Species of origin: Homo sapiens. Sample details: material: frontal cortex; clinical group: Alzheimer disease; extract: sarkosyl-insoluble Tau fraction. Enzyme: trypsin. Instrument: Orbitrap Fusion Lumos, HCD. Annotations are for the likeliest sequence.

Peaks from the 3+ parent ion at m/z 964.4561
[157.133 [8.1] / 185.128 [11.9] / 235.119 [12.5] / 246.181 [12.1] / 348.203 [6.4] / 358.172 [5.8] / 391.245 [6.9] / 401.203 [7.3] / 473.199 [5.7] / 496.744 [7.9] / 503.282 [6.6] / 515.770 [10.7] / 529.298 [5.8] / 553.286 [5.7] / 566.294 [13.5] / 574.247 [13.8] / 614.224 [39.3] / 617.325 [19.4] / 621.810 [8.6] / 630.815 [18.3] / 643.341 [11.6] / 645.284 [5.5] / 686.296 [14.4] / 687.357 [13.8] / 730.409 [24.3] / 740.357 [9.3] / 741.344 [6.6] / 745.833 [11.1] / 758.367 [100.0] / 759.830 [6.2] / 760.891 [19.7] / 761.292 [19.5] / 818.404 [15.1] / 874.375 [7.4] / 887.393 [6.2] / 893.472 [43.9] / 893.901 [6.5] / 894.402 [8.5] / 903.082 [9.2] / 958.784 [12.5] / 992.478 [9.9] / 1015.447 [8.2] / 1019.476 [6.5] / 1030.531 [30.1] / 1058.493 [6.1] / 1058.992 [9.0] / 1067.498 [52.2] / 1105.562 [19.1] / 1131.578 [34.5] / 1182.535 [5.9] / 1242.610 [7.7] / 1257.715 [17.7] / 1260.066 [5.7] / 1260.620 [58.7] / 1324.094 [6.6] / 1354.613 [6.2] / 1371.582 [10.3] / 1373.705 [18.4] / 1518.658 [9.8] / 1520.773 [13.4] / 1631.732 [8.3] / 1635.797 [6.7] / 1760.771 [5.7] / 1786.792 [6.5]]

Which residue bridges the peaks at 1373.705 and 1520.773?
The residue matching the gap of 147.068 is phenylalanine (F), residue mass 147.068.

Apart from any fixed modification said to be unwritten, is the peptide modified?
Yes, the peptide carries trioxidation on C11.

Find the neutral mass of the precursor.
Using (m/z − 1.00728) × 3, the mass is 2890.346 Da.

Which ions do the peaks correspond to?
246.181 y_2
503.282 y_4
617.325 y_5
730.409 y_6
893.472 y_7
1030.531 y_8
515.770 y_8^2
1131.578 y_9
566.294 y_9^2
1260.620 y_10
630.815 y_10^2
1373.705 y_11
687.357 y_11^2
1520.773 y_12
760.891 y_12^2
1635.797 y_13
818.404 y_13^2
1786.792 y_14
893.901 y_14^2
1067.498 y_17^2
903.082 y_22^3
185.128 b_2
401.203 b_4
529.298 b_5
643.341 b_6
758.367 b_7
992.478 b_9
496.744 b_9^2
1105.562 b_10
553.286 b_10^2
1371.582 b_12
686.296 b_12^2
1518.658 b_13
759.830 b_13^2
1631.732 b_14
1760.771 b_15
1242.610 y_10-18
621.810 y_10-18^2
1058.493 y_17-18^2
1058.992 y_17-17^2
740.357 b_7-18
741.344 b_7-17
157.133 a_2
958.784 precursor-17^3
235.119 int(PH)
348.203 int(PHL)
358.172 int(DKN)
473.199 int(DKND)
614.224 int(PHLC[+47.9847]D)
761.292 int(PHLC[+47.9847]DF)
894.402 y_14^2 M+1

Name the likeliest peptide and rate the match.
1) LATDKNDPHLC[+47.9847]DFIETHYLNEQVK [90%]